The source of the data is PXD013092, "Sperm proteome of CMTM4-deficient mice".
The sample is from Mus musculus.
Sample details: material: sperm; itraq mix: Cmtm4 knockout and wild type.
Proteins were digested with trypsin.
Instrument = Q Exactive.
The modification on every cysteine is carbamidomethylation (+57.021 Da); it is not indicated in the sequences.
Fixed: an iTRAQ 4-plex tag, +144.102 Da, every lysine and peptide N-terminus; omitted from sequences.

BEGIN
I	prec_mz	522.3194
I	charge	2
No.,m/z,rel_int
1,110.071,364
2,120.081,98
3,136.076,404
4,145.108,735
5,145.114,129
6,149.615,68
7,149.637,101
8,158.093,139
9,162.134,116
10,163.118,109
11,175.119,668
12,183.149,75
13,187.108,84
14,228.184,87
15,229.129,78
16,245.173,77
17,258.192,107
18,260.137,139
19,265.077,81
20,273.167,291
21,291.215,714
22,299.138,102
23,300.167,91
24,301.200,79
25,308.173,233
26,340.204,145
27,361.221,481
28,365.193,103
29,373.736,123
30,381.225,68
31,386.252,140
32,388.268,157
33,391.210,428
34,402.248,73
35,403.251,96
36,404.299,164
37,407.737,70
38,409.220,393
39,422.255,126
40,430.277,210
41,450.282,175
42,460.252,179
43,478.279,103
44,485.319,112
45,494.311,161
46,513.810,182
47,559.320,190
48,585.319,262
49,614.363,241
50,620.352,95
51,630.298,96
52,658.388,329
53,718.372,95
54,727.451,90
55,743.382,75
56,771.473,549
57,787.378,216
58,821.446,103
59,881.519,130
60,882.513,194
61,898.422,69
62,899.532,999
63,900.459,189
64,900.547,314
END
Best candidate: QLVEIAAR
Assignment confidence: 99%
Chemical formula: C43[13C]3H82N13[15N]O13 | Explained intensity: 31% | Cleavages seen: 6 of 7 | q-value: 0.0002 | Organism: Mus musculus | Observed mass: 1042.624 Da
Fragment matches: whole tag at 145.108 | y1-NH3 at 158.093 | y1 at 175.119 | y2-NH3 at 229.129 | a1 at 245.173 | b1 at 273.167 | y3-NH3 at 300.167 | b2 at 386.252 | y4 at 430.277 | b3 at 485.319 | p-NH3^2 at 513.810 | y5 at 559.320 | b4 at 614.363 | y6 at 658.388 | b5 at 727.451 | y7 at 771.473